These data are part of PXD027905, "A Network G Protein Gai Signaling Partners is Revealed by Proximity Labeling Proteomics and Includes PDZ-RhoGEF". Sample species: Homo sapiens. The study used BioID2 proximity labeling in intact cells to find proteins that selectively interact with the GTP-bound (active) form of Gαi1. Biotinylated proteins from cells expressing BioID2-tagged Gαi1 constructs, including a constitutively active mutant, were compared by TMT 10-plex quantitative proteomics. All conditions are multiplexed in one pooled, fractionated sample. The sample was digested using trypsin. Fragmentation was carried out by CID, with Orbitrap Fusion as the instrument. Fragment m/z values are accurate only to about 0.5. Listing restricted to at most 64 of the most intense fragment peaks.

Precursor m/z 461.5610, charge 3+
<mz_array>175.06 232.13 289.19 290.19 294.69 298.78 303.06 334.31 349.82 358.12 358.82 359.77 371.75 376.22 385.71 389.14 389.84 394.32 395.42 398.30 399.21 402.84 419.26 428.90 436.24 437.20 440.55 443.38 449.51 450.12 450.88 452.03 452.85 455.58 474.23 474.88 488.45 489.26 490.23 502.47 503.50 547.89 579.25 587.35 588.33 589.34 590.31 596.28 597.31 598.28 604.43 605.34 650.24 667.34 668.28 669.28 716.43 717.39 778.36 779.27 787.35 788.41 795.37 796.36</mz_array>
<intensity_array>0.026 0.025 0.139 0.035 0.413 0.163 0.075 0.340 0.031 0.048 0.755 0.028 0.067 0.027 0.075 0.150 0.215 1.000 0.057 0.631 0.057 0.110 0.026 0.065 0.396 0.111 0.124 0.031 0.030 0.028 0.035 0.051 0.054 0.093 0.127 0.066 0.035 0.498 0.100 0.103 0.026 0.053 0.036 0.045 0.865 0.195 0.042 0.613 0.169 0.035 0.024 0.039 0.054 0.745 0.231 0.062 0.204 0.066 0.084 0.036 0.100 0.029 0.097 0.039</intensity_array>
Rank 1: (+229.16)-DSGVQAC(+57.02)FNR
Est. probability: 99%
Modifications: a TMT 6/10/11-plex tag on the N-terminus and carbamidomethylation on C7; Theoretical neutral mass: 1381.6611 Da; Share of listed intensity explained: 81%; Bonds covered: 7 of 9; Observed mass: 1381.661 Da
Fragment annotation: y1 = 175.06 | y2 = 289.19 | b4++ = 294.69 | y4++ = 298.78 | y5++ = 334.31 | b5++ = 358.82 | b6++ = 394.32 | y6++ = 398.30 | y3-NH3 = 419.26 | y3 = 436.24 | y3 isotope = 437.20 | prec-H2O+++ = 455.58 | b7++ = 474.23 | b3 = 489.26 | b3 isotope = 490.23 | y4-NH3 = 579.25 | b4 = 588.33 | b4 isotope = 589.34 | y4 = 596.28 | y4 isotope = 597.31 | y5 = 667.34 | y5 isotope = 668.28 | b5 = 716.43 | b5 isotope = 717.39 | y6-NH3 = 778.36 | y6-NH3 isotope = 779.27 | b6 = 787.35 | b6 isotope = 788.41 | y6 = 795.37 | y6 isotope = 796.36